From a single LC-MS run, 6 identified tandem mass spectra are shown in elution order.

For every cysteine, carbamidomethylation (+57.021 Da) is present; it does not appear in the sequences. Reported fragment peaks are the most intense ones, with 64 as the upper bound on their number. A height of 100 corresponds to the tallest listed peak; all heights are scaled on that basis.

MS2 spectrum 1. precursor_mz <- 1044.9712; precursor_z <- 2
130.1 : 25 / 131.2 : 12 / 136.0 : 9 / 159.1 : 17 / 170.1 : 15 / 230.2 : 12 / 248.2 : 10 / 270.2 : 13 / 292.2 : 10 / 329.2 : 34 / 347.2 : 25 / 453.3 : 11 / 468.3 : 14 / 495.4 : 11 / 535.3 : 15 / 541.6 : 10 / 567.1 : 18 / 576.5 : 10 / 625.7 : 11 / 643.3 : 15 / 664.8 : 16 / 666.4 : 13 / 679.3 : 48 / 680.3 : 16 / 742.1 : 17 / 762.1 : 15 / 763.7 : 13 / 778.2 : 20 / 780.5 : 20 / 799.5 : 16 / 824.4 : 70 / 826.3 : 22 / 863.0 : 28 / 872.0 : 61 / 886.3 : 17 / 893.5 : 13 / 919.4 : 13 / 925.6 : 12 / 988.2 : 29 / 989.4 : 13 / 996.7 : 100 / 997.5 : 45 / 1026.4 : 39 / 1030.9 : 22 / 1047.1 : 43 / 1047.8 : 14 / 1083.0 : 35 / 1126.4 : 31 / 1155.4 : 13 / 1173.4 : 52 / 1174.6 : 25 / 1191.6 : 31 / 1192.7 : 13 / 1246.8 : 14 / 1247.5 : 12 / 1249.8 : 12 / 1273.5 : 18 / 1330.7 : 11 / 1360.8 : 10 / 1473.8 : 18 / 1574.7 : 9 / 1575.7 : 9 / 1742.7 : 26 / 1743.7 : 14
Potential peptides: {"CSVPATNSVFSDPCVGTYK": "almost certain"}
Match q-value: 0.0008 | Observed mass: 2087.928 Da
Peak identities:
130.1 : 25 = y1-NH3 / 131.2 : 12 = n/a / 136.0 : 9 = immonium Y / 159.1 : 17 = n/a / 170.1 : 15 = n/a / 230.2 : 12 = b2-H2O / 248.2 : 10 = b2 / 270.2 : 13 = n/a / 292.2 : 10 = y2-H2O / 329.2 : 34 = b3-H2O / 347.2 : 25 = b3 / 453.3 : 11 = n/a / 468.3 : 14 = y4 / 495.4 : 11 = n/a / 535.3 : 15 = n/a / 541.6 : 10 = n/a / 567.1 : 18 = y5 / 576.5 : 10 = n/a / 625.7 : 11 = n/a / 643.3 : 15 = n/a / 664.8 : 16 = n/a / 666.4 : 13 = n/a / 679.3 : 48 = n/a / 680.3 : 16 = n/a / 742.1 : 17 = n/a / 762.1 : 15 = n/a / 763.7 : 13 = n/a / 778.2 : 20 = n/a / 780.5 : 20 = n/a / 799.5 : 16 = n/a / 824.4 : 70 = y7 / 826.3 : 22 = n/a / 863.0 : 28 = y16-H2O^2 / 872.0 : 61 = y16^2 / 886.3 : 17 = n/a / 893.5 : 13 = n/a / 919.4 : 13 = n/a / 925.6 : 12 = n/a / 988.2 : 29 = n/a / 989.4 : 13 = n/a / 996.7 : 100 = n/a / 997.5 : 45 = n/a / 1026.4 : 39 = y9 / 1030.9 : 22 = n/a / 1047.1 : 43 = n/a / 1047.8 : 14 = n/a / 1083.0 : 35 = n/a / 1126.4 : 31 = n/a / 1155.4 : 13 = y10-H2O / 1173.4 : 52 = y10 / 1174.6 : 25 = y10 iso1 / 1191.6 : 31 = n/a / 1192.7 : 13 = n/a / 1246.8 : 14 = n/a / 1247.5 : 12 = b12-H2O / 1249.8 : 12 = n/a / 1273.5 : 18 = n/a / 1330.7 : 11 = n/a / 1360.8 : 10 = n/a / 1473.8 : 18 = y13 / 1574.7 : 9 = y14 / 1575.7 : 9 = y14 iso1 / 1742.7 : 26 = y16 / 1743.7 : 14 = y16 iso1

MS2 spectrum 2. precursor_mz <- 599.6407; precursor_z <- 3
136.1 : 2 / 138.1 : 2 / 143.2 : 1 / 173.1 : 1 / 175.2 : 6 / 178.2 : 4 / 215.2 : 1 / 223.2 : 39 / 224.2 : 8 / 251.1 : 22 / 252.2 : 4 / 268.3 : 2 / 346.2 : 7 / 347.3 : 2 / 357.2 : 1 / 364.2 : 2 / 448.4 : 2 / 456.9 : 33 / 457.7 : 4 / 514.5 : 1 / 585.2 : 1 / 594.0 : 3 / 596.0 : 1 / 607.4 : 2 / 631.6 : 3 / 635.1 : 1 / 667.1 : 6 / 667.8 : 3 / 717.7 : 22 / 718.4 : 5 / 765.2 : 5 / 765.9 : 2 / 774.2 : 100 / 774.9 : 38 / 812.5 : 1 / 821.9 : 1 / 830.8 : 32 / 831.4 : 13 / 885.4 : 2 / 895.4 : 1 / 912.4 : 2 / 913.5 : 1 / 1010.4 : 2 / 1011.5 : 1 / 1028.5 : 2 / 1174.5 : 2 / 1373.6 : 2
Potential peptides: {"HILTAAYDTGFRFER": "almost certain"}
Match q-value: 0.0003 | Observed mass: 1795.900 Da
Peak identities:
136.1 : 2 = immonium Y / 138.1 : 2 = n/a / 143.2 : 1 = n/a / 173.1 : 1 = n/a / 175.2 : 6 = y1 / 178.2 : 4 = n/a / 215.2 : 1 = n/a / 223.2 : 39 = a2 / 224.2 : 8 = n/a / 251.1 : 22 = b2 / 252.2 : 4 = n/a / 268.3 : 2 = n/a / 346.2 : 7 = b3-H2O / 347.3 : 2 = n/a / 357.2 : 1 = n/a / 364.2 : 2 = n/a / 448.4 : 2 = n/a / 456.9 : 33 = y7^2 / 457.7 : 4 = n/a / 514.5 : 1 = n/a / 585.2 : 1 = n/a / 594.0 : 3 = precursor-H2O^3 / 596.0 : 1 = n/a / 607.4 : 2 = n/a / 631.6 : 3 = y10^2 / 635.1 : 1 = n/a / 667.1 : 6 = y11^2 / 667.8 : 3 = n/a / 717.7 : 22 = y12^2 / 718.4 : 5 = n/a / 765.2 : 5 = n/a / 765.9 : 2 = n/a / 774.2 : 100 = y13^2 / 774.9 : 38 = n/a / 812.5 : 1 = n/a / 821.9 : 1 = n/a / 830.8 : 32 = y14^2 / 831.4 : 13 = n/a / 885.4 : 2 = b8 / 895.4 : 1 = n/a / 912.4 : 2 = y7 / 913.5 : 1 = y7 iso1 / 1010.4 : 2 = n/a / 1011.5 : 1 = n/a / 1028.5 : 2 = n/a / 1174.5 : 2 = n/a / 1373.6 : 2 = n/a

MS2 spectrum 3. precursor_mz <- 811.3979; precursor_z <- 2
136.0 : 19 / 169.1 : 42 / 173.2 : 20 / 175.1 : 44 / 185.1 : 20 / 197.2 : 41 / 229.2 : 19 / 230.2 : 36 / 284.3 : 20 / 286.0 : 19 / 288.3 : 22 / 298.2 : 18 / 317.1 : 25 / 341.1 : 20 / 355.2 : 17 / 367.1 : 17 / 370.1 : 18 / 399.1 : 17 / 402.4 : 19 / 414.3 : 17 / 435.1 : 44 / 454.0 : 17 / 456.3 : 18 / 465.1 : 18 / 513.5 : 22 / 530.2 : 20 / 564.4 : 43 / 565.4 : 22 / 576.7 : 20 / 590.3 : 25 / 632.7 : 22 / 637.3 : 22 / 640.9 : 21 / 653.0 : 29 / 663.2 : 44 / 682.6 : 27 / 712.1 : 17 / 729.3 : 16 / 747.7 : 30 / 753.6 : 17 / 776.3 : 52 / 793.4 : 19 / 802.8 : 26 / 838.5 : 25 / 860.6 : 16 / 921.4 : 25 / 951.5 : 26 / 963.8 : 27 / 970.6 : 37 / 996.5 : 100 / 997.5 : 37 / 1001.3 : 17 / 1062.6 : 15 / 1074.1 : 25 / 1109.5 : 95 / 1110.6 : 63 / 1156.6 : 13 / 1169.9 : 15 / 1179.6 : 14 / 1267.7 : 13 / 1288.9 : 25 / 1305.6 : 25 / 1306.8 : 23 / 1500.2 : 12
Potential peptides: {"DGGSPVLGYIVECQK": "almost certain"}
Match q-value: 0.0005 | Observed mass: 1620.781 Da
Peak identities:
136.0 : 19 = immonium Y / 169.1 : 42 = n/a / 173.2 : 20 = b2 / 175.1 : 44 = n/a / 185.1 : 20 = n/a / 197.2 : 41 = n/a / 229.2 : 19 = n/a / 230.2 : 36 = b3 / 284.3 : 20 = n/a / 286.0 : 19 = n/a / 288.3 : 22 = n/a / 298.2 : 18 = n/a / 317.1 : 25 = b4 / 341.1 : 20 = n/a / 355.2 : 17 = n/a / 367.1 : 17 = n/a / 370.1 : 18 = n/a / 399.1 : 17 = n/a / 402.4 : 19 = n/a / 414.3 : 17 = b5 / 435.1 : 44 = y3 / 454.0 : 17 = n/a / 456.3 : 18 = n/a / 465.1 : 18 = n/a / 513.5 : 22 = n/a / 530.2 : 20 = n/a / 564.4 : 43 = y4 / 565.4 : 22 = n/a / 576.7 : 20 = n/a / 590.3 : 25 = n/a / 632.7 : 22 = n/a / 637.3 : 22 = n/a / 640.9 : 21 = n/a / 653.0 : 29 = n/a / 663.2 : 44 = y5 / 682.6 : 27 = n/a / 712.1 : 17 = n/a / 729.3 : 16 = n/a / 747.7 : 30 = n/a / 753.6 : 17 = n/a / 776.3 : 52 = y6 / 793.4 : 19 = n/a / 802.8 : 26 = n/a / 838.5 : 25 = n/a / 860.6 : 16 = n/a / 921.4 : 25 = y7-H2O / 951.5 : 26 = n/a / 963.8 : 27 = n/a / 970.6 : 37 = n/a / 996.5 : 100 = y8 / 997.5 : 37 = y8 iso1 / 1001.3 : 17 = n/a / 1062.6 : 15 = n/a / 1074.1 : 25 = n/a / 1109.5 : 95 = y9 / 1110.6 : 63 = y9 iso1 / 1156.6 : 13 = n/a / 1169.9 : 15 = n/a / 1179.6 : 14 = n/a / 1267.7 : 13 = n/a / 1288.9 : 25 = n/a / 1305.6 : 25 = y11 / 1306.8 : 23 = y11 iso1 / 1500.2 : 12 = n/a

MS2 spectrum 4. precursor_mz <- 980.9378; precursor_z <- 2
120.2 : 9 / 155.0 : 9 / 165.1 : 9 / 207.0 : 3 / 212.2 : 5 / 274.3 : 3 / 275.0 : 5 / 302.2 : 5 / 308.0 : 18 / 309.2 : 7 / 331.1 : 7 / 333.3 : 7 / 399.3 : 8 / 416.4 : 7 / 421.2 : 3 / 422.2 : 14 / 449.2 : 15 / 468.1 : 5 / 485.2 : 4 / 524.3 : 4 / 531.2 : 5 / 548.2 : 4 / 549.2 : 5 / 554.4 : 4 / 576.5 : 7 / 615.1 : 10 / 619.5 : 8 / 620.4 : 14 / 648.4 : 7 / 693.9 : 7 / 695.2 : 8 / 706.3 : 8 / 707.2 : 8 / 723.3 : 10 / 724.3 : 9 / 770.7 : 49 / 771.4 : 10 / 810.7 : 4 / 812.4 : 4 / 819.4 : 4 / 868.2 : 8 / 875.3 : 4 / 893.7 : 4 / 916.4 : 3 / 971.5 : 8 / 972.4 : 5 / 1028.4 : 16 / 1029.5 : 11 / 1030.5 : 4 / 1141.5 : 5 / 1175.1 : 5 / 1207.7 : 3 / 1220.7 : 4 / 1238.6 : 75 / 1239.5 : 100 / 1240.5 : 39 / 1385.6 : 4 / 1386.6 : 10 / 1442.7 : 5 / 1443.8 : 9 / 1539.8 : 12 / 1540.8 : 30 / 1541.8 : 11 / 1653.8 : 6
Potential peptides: {"FCNPGFPIGCYVTDTGR": "almost certain"}
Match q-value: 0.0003 | Observed mass: 1959.861 Da
Peak identities:
120.2 : 9 = n/a / 155.0 : 9 = n/a / 165.1 : 9 = n/a / 207.0 : 3 = n/a / 212.2 : 5 = n/a / 274.3 : 3 = n/a / 275.0 : 5 = n/a / 302.2 : 5 = n/a / 308.0 : 18 = b2 / 309.2 : 7 = n/a / 331.1 : 7 = n/a / 333.3 : 7 = y3 / 399.3 : 8 = n/a / 416.4 : 7 = n/a / 421.2 : 3 = n/a / 422.2 : 14 = b3 / 449.2 : 15 = n/a / 468.1 : 5 = n/a / 485.2 : 4 = n/a / 524.3 : 4 = n/a / 531.2 : 5 = y5-H2O / 548.2 : 4 = a5 / 549.2 : 5 = y5 / 554.4 : 4 = n/a / 576.5 : 7 = n/a / 615.1 : 10 = n/a / 619.5 : 8 = n/a / 620.4 : 14 = n/a / 648.4 : 7 = y6 / 693.9 : 7 = n/a / 695.2 : 8 = a6 / 706.3 : 8 = b6-NH3 / 707.2 : 8 = n/a / 723.3 : 10 = b6 / 724.3 : 9 = n/a / 770.7 : 49 = y14^2 / 771.4 : 10 = n/a / 810.7 : 4 = n/a / 812.4 : 4 = n/a / 819.4 : 4 = n/a / 868.2 : 8 = n/a / 875.3 : 4 = n/a / 893.7 : 4 = n/a / 916.4 : 3 = b8-NH3 / 971.5 : 8 = y8 / 972.4 : 5 = n/a / 1028.4 : 16 = y9 / 1029.5 : 11 = y9 iso1 / 1030.5 : 4 = n/a / 1141.5 : 5 = y10 / 1175.1 : 5 = n/a / 1207.7 : 3 = n/a / 1220.7 : 4 = y11-H2O / 1238.6 : 75 = y11 / 1239.5 : 100 = n/a / 1240.5 : 39 = n/a / 1385.6 : 4 = y12 / 1386.6 : 10 = n/a / 1442.7 : 5 = y13 / 1443.8 : 9 = n/a / 1539.8 : 12 = y14 / 1540.8 : 30 = n/a / 1541.8 : 11 = n/a / 1653.8 : 6 = y15

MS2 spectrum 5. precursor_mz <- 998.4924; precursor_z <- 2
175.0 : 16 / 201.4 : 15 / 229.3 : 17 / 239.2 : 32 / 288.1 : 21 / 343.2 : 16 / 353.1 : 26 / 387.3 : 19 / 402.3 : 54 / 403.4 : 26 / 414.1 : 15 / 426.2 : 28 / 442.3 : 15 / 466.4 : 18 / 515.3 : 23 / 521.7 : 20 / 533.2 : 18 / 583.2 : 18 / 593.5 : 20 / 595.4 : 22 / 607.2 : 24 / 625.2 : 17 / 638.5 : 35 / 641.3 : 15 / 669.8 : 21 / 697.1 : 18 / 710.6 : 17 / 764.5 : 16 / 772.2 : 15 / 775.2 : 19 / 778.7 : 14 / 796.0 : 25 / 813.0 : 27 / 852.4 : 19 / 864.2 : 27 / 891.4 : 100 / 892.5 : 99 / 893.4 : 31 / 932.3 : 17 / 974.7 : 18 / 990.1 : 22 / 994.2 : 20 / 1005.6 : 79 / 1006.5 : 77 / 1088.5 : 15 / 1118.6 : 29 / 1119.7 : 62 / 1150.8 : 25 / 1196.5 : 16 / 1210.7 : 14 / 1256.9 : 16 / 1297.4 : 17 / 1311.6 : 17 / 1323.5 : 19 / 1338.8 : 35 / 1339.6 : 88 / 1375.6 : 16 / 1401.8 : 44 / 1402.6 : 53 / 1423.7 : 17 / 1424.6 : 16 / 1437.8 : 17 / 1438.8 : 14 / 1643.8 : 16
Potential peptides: {"DGVTGEVGYLNPGVFTQSR": "highly likely"}
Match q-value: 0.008 | Observed mass: 1994.970 Da
Peak identities:
175.0 : 16 = y1 / 201.4 : 15 = n/a / 229.3 : 17 = n/a / 239.2 : 32 = n/a / 288.1 : 21 = n/a / 343.2 : 16 = n/a / 353.1 : 26 = n/a / 387.3 : 19 = n/a / 402.3 : 54 = a5 / 403.4 : 26 = n/a / 414.1 : 15 = n/a / 426.2 : 28 = n/a / 442.3 : 15 = n/a / 466.4 : 18 = n/a / 515.3 : 23 = n/a / 521.7 : 20 = n/a / 533.2 : 18 = n/a / 583.2 : 18 = n/a / 593.5 : 20 = n/a / 595.4 : 22 = n/a / 607.2 : 24 = n/a / 625.2 : 17 = n/a / 638.5 : 35 = y5 / 641.3 : 15 = n/a / 669.8 : 21 = y12^2 / 697.1 : 18 = n/a / 710.6 : 17 = n/a / 764.5 : 16 = n/a / 772.2 : 15 = n/a / 775.2 : 19 = n/a / 778.7 : 14 = n/a / 796.0 : 25 = n/a / 813.0 : 27 = n/a / 852.4 : 19 = n/a / 864.2 : 27 = n/a / 891.4 : 100 = y8 / 892.5 : 99 = n/a / 893.4 : 31 = n/a / 932.3 : 17 = n/a / 974.7 : 18 = n/a / 990.1 : 22 = n/a / 994.2 : 20 = n/a / 1005.6 : 79 = y9 / 1006.5 : 77 = n/a / 1088.5 : 15 = b11-NH3 / 1118.6 : 29 = y10 / 1119.7 : 62 = n/a / 1150.8 : 25 = n/a / 1196.5 : 16 = n/a / 1210.7 : 14 = n/a / 1256.9 : 16 = n/a / 1297.4 : 17 = n/a / 1311.6 : 17 = n/a / 1323.5 : 19 = n/a / 1338.8 : 35 = y12 / 1339.6 : 88 = n/a / 1375.6 : 16 = n/a / 1401.8 : 44 = n/a / 1402.6 : 53 = n/a / 1423.7 : 17 = n/a / 1424.6 : 16 = n/a / 1437.8 : 17 = y13 / 1438.8 : 14 = y13 iso1 / 1643.8 : 16 = n/a

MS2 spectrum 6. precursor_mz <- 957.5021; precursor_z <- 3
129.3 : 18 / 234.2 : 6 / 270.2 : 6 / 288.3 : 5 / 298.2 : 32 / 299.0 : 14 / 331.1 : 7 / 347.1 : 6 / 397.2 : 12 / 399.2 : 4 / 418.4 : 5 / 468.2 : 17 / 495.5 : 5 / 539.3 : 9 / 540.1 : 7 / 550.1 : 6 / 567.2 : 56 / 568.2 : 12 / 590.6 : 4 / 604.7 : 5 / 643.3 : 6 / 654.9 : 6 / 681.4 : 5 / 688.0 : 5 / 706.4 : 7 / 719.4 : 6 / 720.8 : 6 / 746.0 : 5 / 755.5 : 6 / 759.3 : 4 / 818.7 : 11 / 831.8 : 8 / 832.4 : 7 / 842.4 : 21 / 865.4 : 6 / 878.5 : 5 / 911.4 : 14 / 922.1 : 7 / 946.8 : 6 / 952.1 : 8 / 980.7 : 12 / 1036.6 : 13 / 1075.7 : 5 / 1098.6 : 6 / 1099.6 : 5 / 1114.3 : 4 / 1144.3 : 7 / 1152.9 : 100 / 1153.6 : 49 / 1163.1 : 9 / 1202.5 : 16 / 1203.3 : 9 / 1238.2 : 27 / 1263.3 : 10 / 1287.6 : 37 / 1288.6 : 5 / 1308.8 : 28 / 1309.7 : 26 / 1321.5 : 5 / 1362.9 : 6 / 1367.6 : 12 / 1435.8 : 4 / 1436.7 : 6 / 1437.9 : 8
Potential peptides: {"HCVAVPSCPAELLKPIHEITAEAISK": "almost certain"}
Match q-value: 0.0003 | Observed mass: 2869.484 Da
Peak identities:
129.3 : 18 = n/a / 234.2 : 6 = y2 / 270.2 : 6 = a2 / 288.3 : 5 = n/a / 298.2 : 32 = b2 / 299.0 : 14 = n/a / 331.1 : 7 = n/a / 347.1 : 6 = y3 / 397.2 : 12 = b3 / 399.2 : 4 = n/a / 418.4 : 5 = y4 / 468.2 : 17 = b4 / 495.5 : 5 = n/a / 539.3 : 9 = a5 / 540.1 : 7 = n/a / 550.1 : 6 = n/a / 567.2 : 56 = b5 / 568.2 : 12 = b5 iso1 / 590.6 : 4 = n/a / 604.7 : 5 = b11^2 / 643.3 : 6 = n/a / 654.9 : 6 = y12^2 / 681.4 : 5 = n/a / 688.0 : 5 = n/a / 706.4 : 7 = n/a / 719.4 : 6 = y7 / 720.8 : 6 = n/a / 746.0 : 5 = n/a / 755.5 : 6 = n/a / 759.3 : 4 = n/a / 818.7 : 11 = b22^3 / 831.8 : 8 = y15^2 / 832.4 : 7 = y8 / 842.4 : 21 = b23^3 / 865.4 : 6 = n/a / 878.5 : 5 = n/a / 911.4 : 14 = b8 / 922.1 : 7 = n/a / 946.8 : 6 = n/a / 952.1 : 8 = n/a / 980.7 : 12 = y18^2 / 1036.6 : 13 = n/a / 1075.7 : 5 = n/a / 1098.6 : 6 = y10 / 1099.6 : 5 = y10 iso1 / 1114.3 : 4 = n/a / 1144.3 : 7 = n/a / 1152.9 : 100 = y21^2 / 1153.6 : 49 = b21-H2O^2 / 1163.1 : 9 = n/a / 1202.5 : 16 = y22^2 / 1203.3 : 9 = n/a / 1238.2 : 27 = n/a / 1263.3 : 10 = n/a / 1287.6 : 37 = y24^2 / 1288.6 : 5 = n/a / 1308.8 : 28 = y12 / 1309.7 : 26 = y12 iso1 / 1321.5 : 5 = b12 / 1362.9 : 6 = b25^2 / 1367.6 : 12 = y25^2 / 1435.8 : 4 = n/a / 1436.7 : 6 = y13 / 1437.9 : 8 = n/a

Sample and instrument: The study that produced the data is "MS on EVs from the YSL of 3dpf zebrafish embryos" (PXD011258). The biological source of the sample is Danio rerio. Embryos dissociated with collagenase I; exosomes isolated from supernatant by ultracentrifugation; GFP-trap enrichment; nanoLC C18 100 min gradient on Orbitrap Fusion, HCD with ion trap MS2. Conditions of this sample: material: extracellular vesicles. The sample was digested using trypsin. The peptide ions were fragmented by HCD; the mass spectrometer was LTQ Orbitrap. Expect fragment mass errors of up to 0.5 m/z.